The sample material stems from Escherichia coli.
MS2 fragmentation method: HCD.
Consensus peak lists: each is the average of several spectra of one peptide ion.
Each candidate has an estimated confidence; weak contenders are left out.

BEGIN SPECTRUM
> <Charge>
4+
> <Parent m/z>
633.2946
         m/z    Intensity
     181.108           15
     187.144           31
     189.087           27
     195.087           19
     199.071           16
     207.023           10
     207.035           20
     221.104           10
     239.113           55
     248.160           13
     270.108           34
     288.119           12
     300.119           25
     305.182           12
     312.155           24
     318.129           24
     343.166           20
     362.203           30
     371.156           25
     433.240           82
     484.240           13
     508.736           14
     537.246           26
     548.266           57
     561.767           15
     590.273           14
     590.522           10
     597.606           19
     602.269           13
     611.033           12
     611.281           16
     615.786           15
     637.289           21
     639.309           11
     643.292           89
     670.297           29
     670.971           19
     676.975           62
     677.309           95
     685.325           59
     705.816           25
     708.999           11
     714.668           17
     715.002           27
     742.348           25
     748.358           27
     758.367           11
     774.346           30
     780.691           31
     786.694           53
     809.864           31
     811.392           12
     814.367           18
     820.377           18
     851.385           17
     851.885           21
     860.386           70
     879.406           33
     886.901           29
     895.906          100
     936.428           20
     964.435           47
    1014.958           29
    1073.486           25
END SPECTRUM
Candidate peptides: {"ATDTLTHATAHAHEHGH(+57.02)HDAGGTK": 0.60, "ATDTLTHATAHAHEHGHH(+57.02)DAGGTK": 0.15, "ATDTLTHATAHAHEH(+57.02)GHHDAGGTK": 0.15}
Protein: Cytochrome bo(3) ubiquinol oxidase subunit 3 (cyoC, P0ABJ3); Position in protein: 2-25; Organism: Escherichia coli
Fragment annotation (first sequence): HG internal = 195.087 | TH-H2O internal = 221.104 | TH internal = 239.113 | y2 = 248.160 | b3-H2O = 270.108 | b3 = 288.119 | TDT-H2O internal = 300.119 | y3 = 305.182 | TDT internal = 318.129 | y7 2+ = 343.166 | y4 = 362.203 | b4-H2O = 371.156 | y5 = 433.240 | b5-H2O = 484.240 | y10 2+ = 537.246 | y6 = 548.266 | y22 4+ = 590.273 | y22 4+ isotope = 590.522 | y17 3+ = 597.606 | y18 3+ = 643.292 | y12 2+ = 670.297 | y19 3+ = 676.975 | y19 3+ isotope = 677.309 | y7 = 685.325 | y13 2+ = 705.816 | y20 3+ = 714.668 | y20 3+ isotope = 715.002 | y21 3+ = 748.358 | y14 2+ = 774.346 | y22 3+ = 786.694 | y15 2+ = 809.864 | b8 = 811.392 | y23 3+ = 820.377 | y16-H2O 2+ = 851.385 | y16-H2O 2+ isotope = 851.885 | y16 2+ = 860.386 | y8 = 879.406 | y17-H2O 2+ = 886.901 | y17 2+ = 895.906 | y9 = 936.428 | y18 2+ = 964.435 | y19 2+ = 1014.958 | y10 = 1073.486